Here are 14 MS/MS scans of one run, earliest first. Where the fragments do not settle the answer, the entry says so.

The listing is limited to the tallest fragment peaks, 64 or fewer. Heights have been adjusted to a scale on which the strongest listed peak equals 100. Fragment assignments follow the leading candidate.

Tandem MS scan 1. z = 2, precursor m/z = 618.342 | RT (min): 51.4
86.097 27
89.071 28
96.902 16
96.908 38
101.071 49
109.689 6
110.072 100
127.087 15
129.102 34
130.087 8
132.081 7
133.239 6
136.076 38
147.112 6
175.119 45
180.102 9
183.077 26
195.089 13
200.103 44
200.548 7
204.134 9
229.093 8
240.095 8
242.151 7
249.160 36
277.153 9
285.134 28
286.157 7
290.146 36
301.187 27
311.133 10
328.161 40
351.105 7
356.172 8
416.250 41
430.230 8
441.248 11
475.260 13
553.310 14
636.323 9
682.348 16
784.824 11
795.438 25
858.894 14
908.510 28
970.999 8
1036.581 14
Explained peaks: 86.097: Imm-L/I; 101.071: Imm-Q; 110.072: Imm-H; 129.102: y1-H2O; 130.087: y1-NH3; 147.112: y1; 183.077: b2-NH3; 200.103: b2; 242.151: int. QL; 277.153: y5^2+; 301.187: y3-H2O; 311.133: b3-NH3; 328.161: b3; 416.250: y4; 441.248: b4; 553.310: y5; 682.348: y6; 795.438: y7; 908.510: y8; 1036.581: y9
Match: AQQLLEHPTAK
Conf.: near certain
Could also be: -

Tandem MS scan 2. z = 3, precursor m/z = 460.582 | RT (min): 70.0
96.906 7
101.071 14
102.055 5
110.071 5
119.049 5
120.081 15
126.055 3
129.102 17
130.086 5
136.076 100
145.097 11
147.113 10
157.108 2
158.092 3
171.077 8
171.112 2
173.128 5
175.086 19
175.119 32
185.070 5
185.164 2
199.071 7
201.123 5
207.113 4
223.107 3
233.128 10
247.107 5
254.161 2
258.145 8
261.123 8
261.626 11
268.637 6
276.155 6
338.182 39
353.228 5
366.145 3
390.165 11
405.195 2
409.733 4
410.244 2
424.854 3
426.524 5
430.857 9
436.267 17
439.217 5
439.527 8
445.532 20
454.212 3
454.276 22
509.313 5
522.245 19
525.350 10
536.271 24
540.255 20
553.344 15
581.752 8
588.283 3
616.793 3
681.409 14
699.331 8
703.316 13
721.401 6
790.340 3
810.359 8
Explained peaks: 101.071: Imm-Q; 102.055: Imm-E; 129.102: y1-H2O; 130.086: y1-NH3; 136.076: Imm-Y; 147.113: y1; 254.161: b2; 258.145: y2-H2O; 268.637: y4^2+; 276.155: y2; 353.228: b3; 390.165: int. PYE; 405.195: y6-H2O^2+; 436.267: b4-H2O; 439.217: y3; 454.276: b4; 525.350: a5; 536.271: y4; 553.344: b5; 681.409: b6; 699.331: y5; 810.359: y6-NH3
Match: RPVTVQYPYEK
Conf.: near certain
Could also be: -

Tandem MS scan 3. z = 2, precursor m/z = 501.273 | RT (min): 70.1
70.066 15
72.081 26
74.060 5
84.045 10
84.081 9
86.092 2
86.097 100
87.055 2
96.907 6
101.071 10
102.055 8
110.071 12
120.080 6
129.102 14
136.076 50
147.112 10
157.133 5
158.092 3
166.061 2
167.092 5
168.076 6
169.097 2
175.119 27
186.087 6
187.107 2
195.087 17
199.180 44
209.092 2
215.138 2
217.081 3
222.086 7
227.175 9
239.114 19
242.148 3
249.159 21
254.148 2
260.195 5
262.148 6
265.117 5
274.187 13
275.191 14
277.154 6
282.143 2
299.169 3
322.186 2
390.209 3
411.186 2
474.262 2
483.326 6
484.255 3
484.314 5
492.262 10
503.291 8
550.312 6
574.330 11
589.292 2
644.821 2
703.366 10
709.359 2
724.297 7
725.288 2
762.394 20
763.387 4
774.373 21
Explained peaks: 84.045: Imm-E-H2O; 86.097: Imm-L/I; 101.071: a1; 102.055: Imm-E; 158.092: a2; 168.076: b2-H2O; 175.119: y1; 186.087: b2; 262.148: y2; 282.143: b3-NH3; 299.169: b3; 390.209: y3; 411.186: b4-NH3; 492.262: p-H2O^2+; 503.291: y4; 574.330: y5; 703.366: y6
Match: QGIEALQSR
Conf.: near certain
Could also be: -

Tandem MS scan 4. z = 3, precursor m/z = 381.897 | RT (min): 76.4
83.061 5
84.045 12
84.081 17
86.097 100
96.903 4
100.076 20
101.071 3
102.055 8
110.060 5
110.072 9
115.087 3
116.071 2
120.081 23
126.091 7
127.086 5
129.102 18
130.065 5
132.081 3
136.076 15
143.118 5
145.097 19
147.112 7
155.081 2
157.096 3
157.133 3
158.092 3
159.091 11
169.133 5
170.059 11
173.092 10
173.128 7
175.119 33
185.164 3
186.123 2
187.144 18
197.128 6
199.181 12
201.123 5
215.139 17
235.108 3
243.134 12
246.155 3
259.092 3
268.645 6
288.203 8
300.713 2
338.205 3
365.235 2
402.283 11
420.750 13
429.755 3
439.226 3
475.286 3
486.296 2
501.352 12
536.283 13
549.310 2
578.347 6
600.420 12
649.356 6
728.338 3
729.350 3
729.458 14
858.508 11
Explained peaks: 84.045: Imm-E-H2O; 84.081: Imm-K-NH3; 86.097: Imm-L/I; 102.055: Imm-E; 145.097: a2; 155.081: b2-H2O; 158.092: y1-NH3; 173.092: b2; 175.119: y1; 187.144: int. TL-CO; 197.128: int. TL-H2O; 215.139: int. TL; 243.134: int. LE; 259.092: int. EE; 300.713: y5^2+; 365.235: y6^2+; 402.283: y3; 420.750: y7-H2O^2+; 429.755: y7^2+; 486.296: y8^2+; 501.352: y4; 600.420: y5; 729.458: y6; 858.508: y7
Match: ATLEEVVVKR
Conf.: near certain
Could also be: -

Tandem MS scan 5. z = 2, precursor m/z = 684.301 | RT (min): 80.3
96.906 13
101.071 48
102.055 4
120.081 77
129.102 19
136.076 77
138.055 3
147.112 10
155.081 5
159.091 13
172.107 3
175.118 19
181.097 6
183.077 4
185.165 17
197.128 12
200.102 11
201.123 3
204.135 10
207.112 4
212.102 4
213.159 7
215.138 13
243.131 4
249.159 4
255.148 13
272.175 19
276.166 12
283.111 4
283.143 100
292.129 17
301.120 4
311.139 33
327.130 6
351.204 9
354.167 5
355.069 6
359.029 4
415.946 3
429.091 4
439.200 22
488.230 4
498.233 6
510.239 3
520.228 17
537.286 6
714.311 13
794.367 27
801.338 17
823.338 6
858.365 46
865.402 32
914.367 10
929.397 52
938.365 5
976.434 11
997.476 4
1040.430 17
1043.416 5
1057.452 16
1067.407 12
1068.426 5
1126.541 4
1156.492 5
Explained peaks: 101.071: Imm-Q; 102.055: Imm-E; 120.081: Imm-F; 129.102: y1-H2O; 136.076: Imm-Y; 147.112: y1; 172.107: int. QA-CO; 200.102: int. QA; 204.135: y2; 283.143: a2; 292.129: int. YQ; 311.139: b2; 351.204: y3; 439.200: b3; 498.233: y4; 510.239: b4; 520.228: y10-H2O^2+; 714.311: y6; 794.367: y8-CH4SO; 801.338: y7; 858.365: y8; 865.402: y9-CH4SO; 929.397: y9; 1040.430: y10-NH3; 1057.452: y10
Match: FYQAGSSEM(+15.99)FGK
Conf.: near certain
Could also be: -

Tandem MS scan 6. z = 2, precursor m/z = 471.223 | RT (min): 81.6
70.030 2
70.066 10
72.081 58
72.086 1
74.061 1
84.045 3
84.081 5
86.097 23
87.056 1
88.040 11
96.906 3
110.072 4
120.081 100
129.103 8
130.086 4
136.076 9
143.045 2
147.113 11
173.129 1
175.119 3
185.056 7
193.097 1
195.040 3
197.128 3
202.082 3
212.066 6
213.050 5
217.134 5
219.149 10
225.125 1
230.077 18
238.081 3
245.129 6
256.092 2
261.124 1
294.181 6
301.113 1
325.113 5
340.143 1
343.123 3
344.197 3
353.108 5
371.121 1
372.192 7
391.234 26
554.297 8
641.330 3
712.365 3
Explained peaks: 70.066: Imm-P; 84.081: Imm-K-NH3; 87.056: Imm-N; 88.040: a1; 120.081: Imm-F; 129.103: y1-H2O; 130.086: y1-NH3; 136.076: Imm-Y; 147.113: y1; 202.082: a2; 212.066: b2-H2O; 213.050: b2-NH3; 217.134: int. PF-CO; 230.077: b2; 245.129: int. PF; 261.124: int. YP; 294.181: y2; 301.113: b3; 371.121: b4-NH3; 391.234: y3; 554.297: y4; 641.330: y5; 712.365: y6
Match: DNASYPFK
Conf.: near certain
Could also be: -

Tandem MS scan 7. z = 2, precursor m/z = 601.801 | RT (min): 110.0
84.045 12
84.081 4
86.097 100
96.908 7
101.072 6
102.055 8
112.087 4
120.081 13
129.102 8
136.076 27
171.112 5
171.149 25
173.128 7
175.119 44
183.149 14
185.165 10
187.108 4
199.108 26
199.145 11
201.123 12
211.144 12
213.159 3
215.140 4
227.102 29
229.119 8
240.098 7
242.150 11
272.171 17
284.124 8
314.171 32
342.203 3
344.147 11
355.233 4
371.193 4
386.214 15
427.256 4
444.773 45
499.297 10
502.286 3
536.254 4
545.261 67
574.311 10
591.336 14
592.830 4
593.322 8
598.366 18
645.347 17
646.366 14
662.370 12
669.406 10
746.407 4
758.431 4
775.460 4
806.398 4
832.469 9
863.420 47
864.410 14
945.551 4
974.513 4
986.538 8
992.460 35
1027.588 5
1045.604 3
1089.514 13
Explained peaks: 84.045: Imm-E-H2O; 86.097: Imm-L/I; 102.055: Imm-E; 112.087: Imm-R-NH3; 120.081: Imm-F; 175.119: y1; 183.149: a2; 199.108: int. PE-CO; 211.144: b2; 227.102: int. PE; 272.171: y2; 284.124: int. PEG; 386.214: y3; 499.297: y4; 536.254: y9-H2O^2+; 545.261: y9^2+; 646.366: y5; 806.398: y6; 863.420: y7; 992.460: y8; 1089.514: y9
Match: IPEGC(+57.02)FLNPR
Conf.: near certain
Could also be: -

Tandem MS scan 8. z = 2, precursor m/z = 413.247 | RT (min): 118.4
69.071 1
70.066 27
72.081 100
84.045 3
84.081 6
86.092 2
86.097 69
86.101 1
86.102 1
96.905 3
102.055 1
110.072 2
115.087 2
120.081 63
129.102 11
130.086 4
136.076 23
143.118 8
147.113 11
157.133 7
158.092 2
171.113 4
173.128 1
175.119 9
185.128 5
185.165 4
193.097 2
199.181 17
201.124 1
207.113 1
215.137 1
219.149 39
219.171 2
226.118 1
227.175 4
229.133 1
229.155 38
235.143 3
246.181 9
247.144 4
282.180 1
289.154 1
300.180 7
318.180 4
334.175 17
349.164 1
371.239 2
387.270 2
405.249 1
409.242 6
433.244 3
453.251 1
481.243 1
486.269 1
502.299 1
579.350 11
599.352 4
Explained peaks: 72.081: Imm-V; 84.081: Imm-K-NH3; 86.097: Imm-L/I; 120.081: Imm-F; 129.102: y1-H2O; 130.086: y1-NH3; 136.076: Imm-Y; 143.118: int. GL-CO; 147.113: y1; 171.113: int. GL; 219.149: a2; 229.133: b2-H2O; 229.155: y2-NH3; 246.181: y2; 247.144: b2; 318.180: int. FGL; 334.175: int. GLY; 409.242: y3; 433.244: int. GLYV; 481.243: int. FGLY; 579.350: y5
Match: VFGLYVK
Conf.: toss-up
Could also be: -

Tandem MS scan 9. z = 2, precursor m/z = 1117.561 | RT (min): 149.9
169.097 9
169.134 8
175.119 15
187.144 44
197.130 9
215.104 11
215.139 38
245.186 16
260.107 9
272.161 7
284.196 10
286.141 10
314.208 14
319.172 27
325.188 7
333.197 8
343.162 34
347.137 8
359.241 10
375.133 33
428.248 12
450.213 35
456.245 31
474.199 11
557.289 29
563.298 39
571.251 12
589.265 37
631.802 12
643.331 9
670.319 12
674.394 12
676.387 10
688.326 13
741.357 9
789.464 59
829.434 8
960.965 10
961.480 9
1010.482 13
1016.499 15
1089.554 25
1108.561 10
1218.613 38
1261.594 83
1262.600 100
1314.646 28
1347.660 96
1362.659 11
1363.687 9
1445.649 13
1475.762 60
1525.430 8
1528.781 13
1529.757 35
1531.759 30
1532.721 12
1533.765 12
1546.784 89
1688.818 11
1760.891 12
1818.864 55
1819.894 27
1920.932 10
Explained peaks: 175.119: y1; 187.144: a2; 197.130: b2-H2O; 215.104: int. DV; 215.139: b2; 260.107: int. VC(+57.02); 286.141: int. DVA; 314.208: b3; 319.172: y3; 375.133: int. VC(+57.02)D; 428.248: int. VAKE; 450.213: y4; 474.199: int. VC(+57.02)DV; 563.298: y5; 571.251: b5-H2O; 589.265: b5; 670.319: b6-H2O; 676.387: y6; 688.326: b6; 741.357: b7-H2O; 789.464: y7; 960.965: y17^2+; 1010.482: y18^2+; 1016.499: b9; 1089.554: y10; 1108.561: p-H2O^2+; 1218.613: y11; 1347.660: y12; 1445.649: b13; 1475.762: y13; 1528.781: y14-H2O; 1529.757: y14-NH3; 1546.784: y14; 1760.891: y16; 1920.932: y17
Match: TIVC(+57.02)DVAKEENADLIIMGSR
Conf.: near certain
Could also be: -

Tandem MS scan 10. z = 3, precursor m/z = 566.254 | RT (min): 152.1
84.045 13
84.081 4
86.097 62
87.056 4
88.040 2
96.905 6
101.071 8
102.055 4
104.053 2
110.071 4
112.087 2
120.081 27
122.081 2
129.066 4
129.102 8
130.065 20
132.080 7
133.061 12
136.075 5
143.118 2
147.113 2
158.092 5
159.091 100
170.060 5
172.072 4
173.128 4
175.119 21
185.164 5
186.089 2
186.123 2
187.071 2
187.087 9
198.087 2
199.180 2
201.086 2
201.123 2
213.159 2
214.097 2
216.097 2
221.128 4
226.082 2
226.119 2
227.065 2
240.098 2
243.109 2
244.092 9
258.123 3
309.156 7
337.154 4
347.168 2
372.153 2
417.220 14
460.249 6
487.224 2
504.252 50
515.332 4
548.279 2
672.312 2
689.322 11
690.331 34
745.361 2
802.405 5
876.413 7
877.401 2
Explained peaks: 84.045: Imm-Q-NH3; 87.056: Imm-N; 88.040: a1; 101.071: Imm-Q; 112.087: Imm-R-NH3; 120.081: Imm-F; 158.092: y1-NH3; 159.091: Imm-W; 175.119: y1; 186.089: int. NA; 216.097: a2; 226.082: b2-H2O; 227.065: b2-NH3; 244.092: b2; 258.123: int. AW; 337.154: y6-NH3^2+; 372.153: b3; 417.220: y4; 487.224: y5-NH3; 504.252: y5; 690.331: y6; 876.413: y7
Match: DQQSSGFAWWSGNAR
Conf.: near certain
Could also be: -
Probably co-isolated: GNAQDVVNVINDIGDR/3 at m/z 566.95, with 172.072: b2; 243.109: b3; 347.168: y3; 460.249: y4; 689.322: y6; 802.405: y7

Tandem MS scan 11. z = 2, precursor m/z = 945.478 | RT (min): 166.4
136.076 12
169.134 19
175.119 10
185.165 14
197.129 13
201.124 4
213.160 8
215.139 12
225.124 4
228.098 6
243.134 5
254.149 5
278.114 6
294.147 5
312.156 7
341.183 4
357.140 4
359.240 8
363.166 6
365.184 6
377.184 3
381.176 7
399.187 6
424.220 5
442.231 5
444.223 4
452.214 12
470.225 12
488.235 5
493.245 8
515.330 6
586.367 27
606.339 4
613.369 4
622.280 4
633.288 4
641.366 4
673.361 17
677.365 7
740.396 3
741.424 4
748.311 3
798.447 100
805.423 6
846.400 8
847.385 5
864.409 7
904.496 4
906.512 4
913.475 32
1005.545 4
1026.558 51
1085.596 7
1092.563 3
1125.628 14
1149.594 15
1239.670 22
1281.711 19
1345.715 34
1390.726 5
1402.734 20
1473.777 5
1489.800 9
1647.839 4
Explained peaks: 136.076: Imm-Y; 175.119: y1; 185.165: int. VL-CO; 201.124: int. IS; 213.160: int. VL; 215.139: a2; 225.124: b2-H2O; 243.134: b2; 278.114: int. YN; 312.156: b3-H2O; 359.240: y3; 377.184: int. YNV; 399.187: b4-H2O; 442.231: int. NVLD; 470.225: b5-H2O; 488.235: b5; 515.330: y5; 586.367: y6; 633.288: b6-H2O; 748.311: b7-NH3; 798.447: y8; 846.400: b8-H2O; 847.385: b8-NH3; 864.409: b8; 913.475: y9; 1026.558: y10; 1125.628: y11; 1239.670: y12; 1402.734: y13; 1473.777: y14; 1647.839: y16
Match: EISSAYNVLDPDAGVALR
Conf.: very likely
Could also be: -

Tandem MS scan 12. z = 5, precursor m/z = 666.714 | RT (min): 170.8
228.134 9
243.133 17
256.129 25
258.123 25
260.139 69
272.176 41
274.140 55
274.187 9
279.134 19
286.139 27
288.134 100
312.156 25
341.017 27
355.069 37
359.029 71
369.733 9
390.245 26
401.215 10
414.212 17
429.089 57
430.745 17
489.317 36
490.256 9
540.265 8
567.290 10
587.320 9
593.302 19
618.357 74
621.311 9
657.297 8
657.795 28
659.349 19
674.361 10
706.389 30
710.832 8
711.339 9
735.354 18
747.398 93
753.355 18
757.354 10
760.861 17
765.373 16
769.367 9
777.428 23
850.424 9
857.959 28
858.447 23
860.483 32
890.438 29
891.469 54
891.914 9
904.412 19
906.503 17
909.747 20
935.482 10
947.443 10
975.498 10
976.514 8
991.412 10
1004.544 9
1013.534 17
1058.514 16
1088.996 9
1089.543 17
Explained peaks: 286.139: b3-H2O; 390.245: y3; 401.215: int. TWI; 414.212: int. IWN; 430.745: y7^2+; 489.317: y4; 618.357: y5; 747.398: y6; 760.861: y13^2+; 765.373: b13-H2O^2+; 860.483: y7; 891.914: y15^2+; 909.747: y23^3+; 947.443: y24^3+; 975.498: y8; 1088.996: y19^2+; 1089.543: y9
Match: TTTWIWNLHADAHDFDSQTNDLEEVSRK
Conf.: very likely
Could also be: -

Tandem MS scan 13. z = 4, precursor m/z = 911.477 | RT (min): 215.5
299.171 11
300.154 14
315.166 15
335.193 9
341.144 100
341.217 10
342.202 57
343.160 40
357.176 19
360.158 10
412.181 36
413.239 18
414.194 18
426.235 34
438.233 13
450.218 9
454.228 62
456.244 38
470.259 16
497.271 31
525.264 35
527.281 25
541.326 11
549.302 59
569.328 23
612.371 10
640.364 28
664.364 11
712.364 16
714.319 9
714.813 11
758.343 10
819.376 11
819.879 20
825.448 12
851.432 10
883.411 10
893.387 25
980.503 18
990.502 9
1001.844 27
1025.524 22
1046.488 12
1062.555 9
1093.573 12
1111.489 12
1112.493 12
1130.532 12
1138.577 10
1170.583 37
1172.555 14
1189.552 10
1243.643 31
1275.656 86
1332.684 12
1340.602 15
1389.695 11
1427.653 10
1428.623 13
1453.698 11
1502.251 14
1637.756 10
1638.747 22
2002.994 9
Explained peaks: 299.171: int. AGVA; 300.154: int. LDA; 341.144: int. PQD; 342.202: b3; 343.160: int. DAGV; 357.176: int. QDI; 412.181: int. APQD; 413.239: b4; 454.228: int. PQDI; 470.259: b5; 549.302: y5; 569.328: b6; 612.371: a7; 640.364: b7; 664.364: int. PQDIPL; 712.364: y6; 825.448: y7; 980.503: b10; 1001.844: y26^3+; 1025.524: y9; 1093.573: b11; 1138.577: y20-CH4SO^2+; 1170.583: y20^2+; 1172.555: y10; 1243.643: y22-CH4SO^2+; 1275.656: y22^2+; 1389.695: y24^2+; 1502.251: y26^2+
Match: LLDAGVAPQDIPLPHEFILDTSKM(+15.99)AELYPSFAK
Conf.: very likely
Could also be: -

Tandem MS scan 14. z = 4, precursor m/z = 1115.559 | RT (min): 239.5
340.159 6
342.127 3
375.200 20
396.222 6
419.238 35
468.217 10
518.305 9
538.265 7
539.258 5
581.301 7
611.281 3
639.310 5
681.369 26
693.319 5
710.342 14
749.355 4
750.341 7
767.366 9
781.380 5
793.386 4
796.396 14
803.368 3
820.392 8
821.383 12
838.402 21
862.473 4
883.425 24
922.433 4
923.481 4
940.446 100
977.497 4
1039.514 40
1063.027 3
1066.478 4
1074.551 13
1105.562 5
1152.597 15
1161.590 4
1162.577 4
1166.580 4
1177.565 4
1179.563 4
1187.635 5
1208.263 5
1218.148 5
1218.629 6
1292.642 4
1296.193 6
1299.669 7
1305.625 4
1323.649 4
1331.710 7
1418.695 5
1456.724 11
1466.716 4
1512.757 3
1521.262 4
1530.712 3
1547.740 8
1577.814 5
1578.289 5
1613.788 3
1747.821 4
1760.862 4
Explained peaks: 340.159: int. PNQ; 375.200: b3; 419.238: y3; 468.217: int. PNQQ; 518.305: y4; 538.265: b4; 581.301: int. PNQQI; 639.310: b5; 681.369: y5; 710.342: int. PNQQIE; 749.355: b7-H2O; 750.341: b7-NH3; 767.366: b7; 781.380: y13^2+; 796.396: y6; 820.392: b8-H2O; 821.383: b8-NH3; 838.402: b8; 883.425: y7; 922.433: y8-H2O; 940.446: y8; 1039.514: y9; 1152.597: y10; 1177.565: b11; 1299.669: y11; 1305.625: b12; 1418.695: b13; 1512.757: y26-NH3^2+; 1521.262: y26^2+; 1530.712: b14-NH3; 1547.740: b14; 1577.814: y27^2+
Match: NIFYTGAAPNQQIEPAVDWLLENKGKDFFLVGSDYVFPR
Conf.: very likely
Could also be: -

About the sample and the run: Sample origin: Phormidium sp. OSCR. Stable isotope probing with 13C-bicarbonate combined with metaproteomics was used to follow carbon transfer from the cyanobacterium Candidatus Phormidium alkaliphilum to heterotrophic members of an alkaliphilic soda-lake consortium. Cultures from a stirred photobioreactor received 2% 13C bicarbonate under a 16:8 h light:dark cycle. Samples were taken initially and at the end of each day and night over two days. Recorded for this sample: material: cell pellet; treatment: 13C-bicarbonate (2% 13C); setting: stirred photobioreactor, 16:8 h light:dark. Cleaved with trypsin. Setup: Q Exactive, HCD.